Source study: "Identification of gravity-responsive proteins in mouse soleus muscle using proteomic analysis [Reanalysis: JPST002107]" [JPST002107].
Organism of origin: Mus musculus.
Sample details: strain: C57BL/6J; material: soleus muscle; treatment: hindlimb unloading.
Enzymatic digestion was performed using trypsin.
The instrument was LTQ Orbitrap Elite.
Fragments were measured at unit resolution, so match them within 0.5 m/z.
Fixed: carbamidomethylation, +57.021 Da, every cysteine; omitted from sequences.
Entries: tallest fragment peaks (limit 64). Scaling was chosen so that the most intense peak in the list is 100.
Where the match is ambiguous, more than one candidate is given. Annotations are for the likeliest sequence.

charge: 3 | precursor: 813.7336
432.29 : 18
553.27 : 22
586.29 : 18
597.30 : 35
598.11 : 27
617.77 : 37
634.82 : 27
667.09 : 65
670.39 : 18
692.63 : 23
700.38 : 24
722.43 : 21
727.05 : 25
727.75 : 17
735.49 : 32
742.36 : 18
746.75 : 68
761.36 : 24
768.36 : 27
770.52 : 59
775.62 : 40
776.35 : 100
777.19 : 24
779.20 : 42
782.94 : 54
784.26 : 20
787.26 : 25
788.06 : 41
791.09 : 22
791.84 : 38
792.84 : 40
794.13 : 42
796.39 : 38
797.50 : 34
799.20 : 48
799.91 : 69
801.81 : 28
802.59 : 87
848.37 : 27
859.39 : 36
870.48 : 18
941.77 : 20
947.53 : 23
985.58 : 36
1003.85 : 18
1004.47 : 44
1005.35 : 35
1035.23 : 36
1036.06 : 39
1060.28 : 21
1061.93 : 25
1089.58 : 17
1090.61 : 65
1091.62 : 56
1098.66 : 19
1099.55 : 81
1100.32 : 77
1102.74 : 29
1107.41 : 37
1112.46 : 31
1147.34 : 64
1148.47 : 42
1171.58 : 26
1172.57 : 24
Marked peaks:
- y4, 432.29
- y8, 859.39
- y11++, 634.82
- y12++, 692.63
- y14++, 792.84
- y15++, 870.48
- y17++, 985.58
- y18++, 1035.23
- y19++, 1099.55
- y20+++, 776.35
- b6, 700.38
- b10, 1171.58
- b10++, 586.29
- b13++, 791.09
- b17++, 1004.47
- b20++, 1147.34
- b5-H2O, 553.27
- b19-H2O++, 1102.74
- b10 13C, 1172.57
Matches:
* IKEVTERAEDEEEINAELTAK and a sodium ion in place of a proton (+21.982 Da), position not fixed by the fragments | 90%
Measured neutral mass: 2438.179 Da